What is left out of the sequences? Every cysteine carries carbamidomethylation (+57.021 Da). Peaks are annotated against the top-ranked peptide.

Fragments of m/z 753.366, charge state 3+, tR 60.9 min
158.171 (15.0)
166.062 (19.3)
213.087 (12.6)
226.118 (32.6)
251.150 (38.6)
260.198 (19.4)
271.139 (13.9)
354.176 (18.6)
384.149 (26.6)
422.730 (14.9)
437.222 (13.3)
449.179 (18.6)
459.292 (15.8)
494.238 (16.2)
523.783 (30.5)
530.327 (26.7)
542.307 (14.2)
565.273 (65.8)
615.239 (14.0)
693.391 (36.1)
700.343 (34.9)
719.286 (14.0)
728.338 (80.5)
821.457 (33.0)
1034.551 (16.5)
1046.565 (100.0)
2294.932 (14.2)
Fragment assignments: y2 (260.198), y4 (459.292), y5 (530.327), y6 (693.391), y7 (821.457), y9 (1046.565), y9^2+ (523.783), b2 (251.150), b4 (437.222), b5 (494.238), b6 (565.273), b7 (728.338), a7 (700.343), int PD (213.087), int PQ (226.118), int AAQ (271.139), int PQQ (354.176), int PDGN (384.149)
Top candidate: LHDAGAYPDGNTPQQYAAQIK
Conf.: confident
Other possibilities: none
Molecular formula: C99H148N28O33 | Monoisotopic mass: 2257.0764 Da | Bonds covered: 11 of 20 | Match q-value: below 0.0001 | Protein's organism: Cupriavidus metallidurans | Observed mass: 2257.076 Da | Order not shown by the fragments: L1-H2, D3-A4, P8-T12, P13-Q14, A18-Q19, I20-K21

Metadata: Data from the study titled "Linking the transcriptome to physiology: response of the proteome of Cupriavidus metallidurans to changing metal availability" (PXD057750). The specimen is from Cupriavidus metallidurans CH34. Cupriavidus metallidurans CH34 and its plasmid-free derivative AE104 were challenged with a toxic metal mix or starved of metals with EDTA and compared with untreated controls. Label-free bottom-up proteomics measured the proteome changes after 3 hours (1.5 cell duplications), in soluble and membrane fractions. Recorded for this sample: medium: Tris-buffered mineral salt medium with sodium gluconate. Digestion: trypsin. MS/MS on Orbitrap Exploris 480, fragmentation by HCD.